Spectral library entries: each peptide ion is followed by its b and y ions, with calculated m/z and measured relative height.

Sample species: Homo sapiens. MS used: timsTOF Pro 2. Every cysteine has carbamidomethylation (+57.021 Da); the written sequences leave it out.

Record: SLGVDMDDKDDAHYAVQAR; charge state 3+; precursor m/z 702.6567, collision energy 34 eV
458.243, 100.00% <y8++>
966.426, 86.23% <b18++>
544.320, 81.30% <y5>
515.757, 76.86% <y9++>
422.725, 67.97% <y7++>
752.345, 67.97% <y13++>
694.831, 67.48% <y12++>
817.344, 65.04% <b15++>
924.913, 64.55% <y16++>
374.215, 64.06% <y3>
637.318, 61.08% <y11++>
817.865, 60.60% <y14++>
718.308, 56.64% <b7>
844.442, 56.15% <y7>
707.383, 49.27% <y6>
953.423, 46.31% <y17++>
1076.456, 41.87% <b10>
833.335, 36.94% <b8>
875.378, 36.45% <y15++>
1191.483, 35.96% <b11>
1262.521, 35.96% <b12>

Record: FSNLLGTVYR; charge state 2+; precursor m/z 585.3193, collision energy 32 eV
595.320, 100.00% <y5>
708.404, 60.25% <y6>
935.531, 45.97% <y8>
349.151, 41.75% <b3>
462.235, 30.59% <b4>
821.488, 28.56% <y7>
538.298, 18.53% <y4>
575.319, 17.19% <b5>
1022.563, 14.95% <y9>

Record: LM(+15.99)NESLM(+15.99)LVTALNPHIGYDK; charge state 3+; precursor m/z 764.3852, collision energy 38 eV
261.127, 100.00% <b2>
894.472, 59.72% <y16++>
829.420, 56.64% <y7>
664.354, 49.29% <y12++>
732.367, 38.31% <y6>
614.820, 37.48% <y11++>
905.466, 36.33% <b16++>
1016.014, 35.50% <y18++>
1089.532, 30.42% <y19++>
964.448, 29.00% <b8>
1228.632, 28.74% <y11>
1056.547, 28.44% <y9>
1063.516, 28.17% <b9>
375.170, 26.20% <b3>
595.309, 25.07% <y5>
704.328, 23.94% <b6>
1127.584, 20.57% <y10>
943.463, 20.00% <y8>
1587.820, 16.91% <y14>
1164.564, 14.93% <b10>
1327.700, 14.65% <y12>

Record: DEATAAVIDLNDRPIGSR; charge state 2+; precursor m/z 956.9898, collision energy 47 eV
658.304, 100.00% <b7>
771.388, 91.36% <b8>
1425.781, 76.66% <y13>
685.410, 72.02% <y6>
529.309, 71.34% <y5>
488.199, 50.68% <b5>
1027.564, 36.67% <y9>
999.499, 34.67% <b10>

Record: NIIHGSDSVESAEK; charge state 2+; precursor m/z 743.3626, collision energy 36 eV
1008.448, 100.00% <y10>
737.358, 81.10% <b7>
341.218, 67.87% <b3>
1258.591, 66.85% <y12>
864.395, 64.31% <y8>
478.277, 63.77% <b4>
276.155, 63.28% <y2>
1145.507, 50.00% <y11>
951.427, 48.97% <y9>
228.134, 48.46% <b2>
824.390, 47.95% <b8>
347.193, 46.95% <y3>
923.458, 40.31% <b9>
662.336, 35.72% <y6>
563.267, 34.18% <y5>
1210.570, 31.13% <b12>
434.225, 29.59% <y4>
535.299, 28.56% <b5>
1052.501, 16.32% <b10>
749.368, 14.79% <y7>

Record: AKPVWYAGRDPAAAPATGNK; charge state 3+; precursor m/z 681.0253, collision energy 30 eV
318.177, 100.00% <y3>
921.468, 77.88% <y18++>
365.198, 76.46% <y8++>
648.836, 68.75% <y14++>
729.389, 61.52% <y8>
692.362, 60.11% <b13++>
730.368, 59.62% <y15++>
419.225, 58.64% <y4>
872.942, 58.64% <y17++>
572.799, 51.90% <b10++>
587.315, 50.49% <y6>
658.352, 50.00% <y7>
621.325, 49.05% <b11++>
800.426, 45.68% <y9>
613.318, 42.80% <y13++>
823.408, 42.31% <y16++>
582.340, 37.99% <b5>
1144.590, 31.74% <b10>

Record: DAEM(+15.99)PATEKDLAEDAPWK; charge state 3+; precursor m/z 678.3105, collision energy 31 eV
316.114, 100.00% <b3>
609.271, 89.31% <b11++>
552.729, 85.40% <b10++>
859.409, 82.03% <y15++>
785.891, 80.32% <y14++>
430.245, 79.20% <y3>
501.282, 74.17% <y4>
737.365, 70.80% <y13++>
929.473, 68.55% <y8>
463.149, 65.19% <b4>
631.239, 50.00% <b6>
745.352, 50.00% <y6>
816.389, 36.52% <y7>

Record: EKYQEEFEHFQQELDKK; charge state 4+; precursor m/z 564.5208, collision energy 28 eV
876.879, 100.00% <b13++>
724.862, 75.24% <y11++>
518.277, 72.22% <y8++>
760.420, 69.19% <y6>
586.807, 66.65% <y9++>
503.319, 65.67% <y4>
542.235, 64.65% <b8++>
1220.522, 48.49% <b9>
632.361, 46.46% <y5>
807.352, 46.46% <b6>
812.357, 43.43% <b12++>
748.328, 41.41% <b11++>

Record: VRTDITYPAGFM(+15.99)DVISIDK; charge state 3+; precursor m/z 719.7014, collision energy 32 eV
736.361, 100.00% <y13++>
654.829, 98.00% <y12++>
849.446, 93.99% <b7>
951.464, 90.82% <y17++>
570.784, 77.98% <y10++>
468.739, 77.59% <y8++>
537.783, 73.19% <b10++>
848.424, 71.19% <b15++>
262.140, 57.62% <y2>
425.227, 57.62% <b7++>
611.317, 54.00% <b11++>
742.348, 53.22% <b13++>
462.256, 48.39% <y4>
936.471, 42.80% <y8>
473.753, 41.99% <b8++>
1074.558, 37.99% <b10>
542.273, 37.21% <y9++>
900.940, 37.21% <y16++>
509.272, 36.79% <b9++>
575.340, 36.40% <y5>
1140.561, 36.01% <y10>
1083.539, 35.60% <y9>
1017.536, 35.21% <b9>
686.383, 34.40% <b6>
789.435, 30.40% <y7>
1221.626, 29.20% <b11>
1308.650, 29.20% <y12>
472.251, 27.20% <b4>
1211.598, 22.80% <y11>
674.408, 20.40% <y6>
1471.714, 11.20% <y13>

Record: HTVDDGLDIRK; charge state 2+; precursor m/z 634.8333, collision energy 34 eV
239.114, 100.00% <b2>
1030.553, 75.49% <y9>
568.236, 74.17% <b5>
931.484, 72.90% <y8>
416.298, 71.63% <y3>
701.430, 67.72% <y6>
853.369, 65.82% <b8>
1131.600, 64.50% <y10>
816.457, 59.38% <y7>

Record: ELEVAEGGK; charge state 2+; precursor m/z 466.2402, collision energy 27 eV
461.235, 100.00% <y5>
261.156, 58.06% <y3>
671.325, 36.94% <b6>
689.346, 34.03% <y7>
560.304, 27.98% <y6>
390.198, 25.34% <y4>
372.177, 22.69% <b3>

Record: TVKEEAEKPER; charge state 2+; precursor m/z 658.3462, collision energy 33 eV
658.341, 100.00% <b6>
987.474, 26.88% <y8>
401.214, 26.07% <y3>
729.389, 21.97% <y6>
787.383, 19.51% <b7>
658.352, 16.55% <y5>
458.261, 16.39% <b4>
858.432, 15.09% <y7>
529.309, 14.26% <y4>
587.304, 13.11% <b5>
1115.569, 13.11% <y9>

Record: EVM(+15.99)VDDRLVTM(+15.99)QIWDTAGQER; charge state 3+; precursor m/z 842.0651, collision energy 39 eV
538.262, 100.00% <y9++>
781.881, 91.70% <b13++>
661.310, 89.94% <b11++>
962.433, 88.77% <y8>
776.353, 86.96% <y7>
1025.487, 86.96% <y17++>
725.339, 85.79% <b12++>
1148.538, 83.45% <y19++>
431.192, 81.05% <b7++>
675.809, 76.32% <y11++>
560.279, 75.73% <y5>
1018.477, 75.15% <b17++>
376.154, 74.56% <b3>
1075.021, 70.41% <y18++>
705.276, 68.07% <b6>
1321.613, 65.67% <b11>
661.326, 54.44% <y6>
1073.530, 53.27% <b9>
489.242, 46.75% <y4>
1203.575, 43.19% <y10>
1075.517, 38.45% <y9>
861.377, 36.08% <b7>
974.461, 33.72% <b8>